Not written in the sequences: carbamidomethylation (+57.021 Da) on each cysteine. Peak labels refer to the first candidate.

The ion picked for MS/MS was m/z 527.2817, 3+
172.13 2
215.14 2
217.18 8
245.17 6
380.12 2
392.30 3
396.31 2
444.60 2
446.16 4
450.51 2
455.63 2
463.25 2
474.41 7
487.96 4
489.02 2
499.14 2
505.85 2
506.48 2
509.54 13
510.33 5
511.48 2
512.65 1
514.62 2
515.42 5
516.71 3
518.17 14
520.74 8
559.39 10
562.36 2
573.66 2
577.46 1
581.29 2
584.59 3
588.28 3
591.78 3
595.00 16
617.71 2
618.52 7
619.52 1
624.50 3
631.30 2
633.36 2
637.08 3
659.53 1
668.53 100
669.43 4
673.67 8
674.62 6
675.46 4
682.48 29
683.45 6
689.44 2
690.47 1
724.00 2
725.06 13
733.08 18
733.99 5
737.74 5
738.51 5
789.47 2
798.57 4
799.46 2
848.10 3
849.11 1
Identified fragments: y8²⁺ at 474.41, y9²⁺ at 509.54, y10²⁺ at 559.39, y11²⁺ at 595.00, y12²⁺ at 668.53, y13²⁺ at 725.06, b2 at 245.17, b3 at 392.30, b4 at 463.25, b6 at 633.36, a2 at 217.18
Peptide: MLFAVAGVPFEDKR (confidence 99%)
PTMs: none | Formula: C73H114N18O19S | Calculated monoisotopic mass: 1578.8228 Da | Mass error: +0.3 ppm | Explained intensity: 46% | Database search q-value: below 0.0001 | Measured neutral mass: 1578.823 Da

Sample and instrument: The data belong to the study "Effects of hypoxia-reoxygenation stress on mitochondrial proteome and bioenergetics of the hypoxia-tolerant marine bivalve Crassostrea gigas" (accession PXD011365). The sample was obtained from Magallana gigas. Enzyme: trypsin. Fragment masses are of low resolution, good to about 0.5 m/z.